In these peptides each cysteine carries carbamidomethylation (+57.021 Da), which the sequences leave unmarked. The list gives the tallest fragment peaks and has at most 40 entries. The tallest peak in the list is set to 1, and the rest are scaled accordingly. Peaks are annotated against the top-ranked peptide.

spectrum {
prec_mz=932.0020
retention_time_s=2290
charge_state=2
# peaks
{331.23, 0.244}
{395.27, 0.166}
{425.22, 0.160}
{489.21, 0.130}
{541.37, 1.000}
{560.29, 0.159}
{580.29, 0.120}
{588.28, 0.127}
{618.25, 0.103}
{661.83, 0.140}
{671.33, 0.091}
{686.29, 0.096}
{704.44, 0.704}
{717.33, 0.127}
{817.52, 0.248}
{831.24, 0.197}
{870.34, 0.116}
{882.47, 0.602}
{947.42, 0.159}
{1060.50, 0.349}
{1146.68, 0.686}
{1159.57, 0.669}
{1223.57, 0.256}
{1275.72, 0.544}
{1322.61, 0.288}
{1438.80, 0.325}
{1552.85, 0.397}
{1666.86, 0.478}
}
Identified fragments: 541.37 -> y(5); 704.44 -> y(6) +Y; 817.52 -> y(7) +I; 1146.68 -> y(10) +TDL; 1275.72 -> y(11) +E; 1438.80 -> y(12) +Y; 1552.85 -> y(13) +N; 1666.86 -> y(14) +N; 882.47 -> y(15)++ +P; 588.28 -> b(5); 717.33 -> b(6) +E; 1159.57 -> b(10); 1322.61 -> b(11) +Y; 560.29 -> a(5); 395.27 -> internal PIIA; 489.21 -> internal PNNY
Ranked matches:
- VPNNYETDLIYPIIAK (prob. 99%)
Mods: none; Calculated monoisotopic mass: 1861.9826 Da; Mass error: +3.7 ppm; Matched intensity: 77%; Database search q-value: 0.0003; Observed mass: 1861.989 Da; Residues the ladder does not order: T7-L9, P12-K16

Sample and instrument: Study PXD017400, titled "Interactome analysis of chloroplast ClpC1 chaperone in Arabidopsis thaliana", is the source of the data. Organism: Arabidopsis thaliana. Sample conditions: material: rosette leaf, StrepTactin affinity eluate. The digesting enzyme was trypsin. Data acquired on Q Exactive.